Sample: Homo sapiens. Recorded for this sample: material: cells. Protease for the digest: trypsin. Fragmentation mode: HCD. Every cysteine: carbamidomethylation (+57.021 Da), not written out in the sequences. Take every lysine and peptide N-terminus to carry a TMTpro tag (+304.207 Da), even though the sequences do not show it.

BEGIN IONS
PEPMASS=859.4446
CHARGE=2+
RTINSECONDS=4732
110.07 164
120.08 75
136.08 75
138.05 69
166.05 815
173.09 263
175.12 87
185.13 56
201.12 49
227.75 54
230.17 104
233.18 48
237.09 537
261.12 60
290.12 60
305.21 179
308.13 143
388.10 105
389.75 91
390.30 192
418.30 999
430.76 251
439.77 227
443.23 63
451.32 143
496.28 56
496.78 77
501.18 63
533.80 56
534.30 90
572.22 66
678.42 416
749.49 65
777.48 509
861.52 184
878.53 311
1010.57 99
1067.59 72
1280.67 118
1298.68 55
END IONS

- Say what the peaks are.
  {"immonium Y": 136.08, "y1": 166.05, "y2-CH4SO": 173.09, "LA internal": 185.13, "VT internal": 201.12, "y2": 237.09, "PY internal": 261.12, "y3-H2O": 290.12, "tag ion": 305.21, "y3": 308.13, "a1": 390.30, "b1": 418.30, "b3": 678.42, "a4": 749.49, "b4": 777.48, "b5": 878.53}

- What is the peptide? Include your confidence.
  LPYVTMGSGSLAAM(ox)
Probability correct: 99%

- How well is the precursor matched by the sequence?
  Expected m/z 859.4448; deviation -0.3 ppm.